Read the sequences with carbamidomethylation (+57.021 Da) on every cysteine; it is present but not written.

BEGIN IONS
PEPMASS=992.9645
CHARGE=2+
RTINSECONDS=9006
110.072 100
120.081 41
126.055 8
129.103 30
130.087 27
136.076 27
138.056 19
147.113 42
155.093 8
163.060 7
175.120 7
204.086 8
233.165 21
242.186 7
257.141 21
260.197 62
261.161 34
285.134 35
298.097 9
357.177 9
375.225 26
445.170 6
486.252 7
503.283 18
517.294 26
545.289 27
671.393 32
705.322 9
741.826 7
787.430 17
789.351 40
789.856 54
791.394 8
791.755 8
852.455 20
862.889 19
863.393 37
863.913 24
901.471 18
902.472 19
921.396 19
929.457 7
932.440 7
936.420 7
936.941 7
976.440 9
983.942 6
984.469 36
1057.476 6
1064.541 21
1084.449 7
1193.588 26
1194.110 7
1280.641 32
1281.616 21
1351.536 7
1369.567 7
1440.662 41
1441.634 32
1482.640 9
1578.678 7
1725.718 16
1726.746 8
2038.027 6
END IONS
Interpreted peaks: 147.113 (y1 +K) | 260.197 (y2 +L) | 375.225 (y3 +D) | 503.283 (y4 +Q) | 787.430 (y7 +GNL) | 901.471 (y8 +N) | 1064.541 (y9 +Y) | 1193.588 (y10 +Q[Deamidated]) | 1440.662 (y12 +CS) | 789.351 (y13 2+ +H) | 862.889 (y14 2+ +F) | 936.420 (y15 2+ +F) | 261.161 (b2 +LF) | 545.289 (b4 +FH) | 705.322 (b5 +C) | 921.396 (b7 +SQ[Deamidated]) | 1084.449 (b8 +Y) | 1369.567 (b11 +NGN) | 1482.640 (b12 +L) | 741.826 (b12 2+) | 1725.718 (b14 +QD) | 129.103 (y1-H2O) | 130.087 (y1-NH3) | 242.186 (y2-H2O) | 486.252 (y4-NH3) | 1351.536 (b11-H2O) | 233.165 (a2) | 517.294 (a4) | 983.942 (parent-H2O 2+) | 984.469 (parent-NH3 2+) | 257.141 (int. FH-CO) | 285.134 (int. FH) | 298.097 (int. HC) | 357.177 (int. LQD) | 110.072 (H immonium) | 120.081 (F immonium) | 136.076 (Y immonium) | 789.856 (y13 2+ isotope) | 863.393 (y14 2+ isotope) | 902.472 (y8 isotope)
Rank 1: LFFHCSQ[Deamidated]YNGNLQDLK [very strong]
Calculated mass: 1983.9149 Da; Precursor error: -0.2 ppm; Bond coverage: 14 of 15; Neutral mass: 1983.914 Da

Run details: The material is from Homo sapiens. Sample details: material: cells; extract: HLA class I bound peptides (immunoprecipitation); fraction: SCX fraction 3. Frag. method: HCD.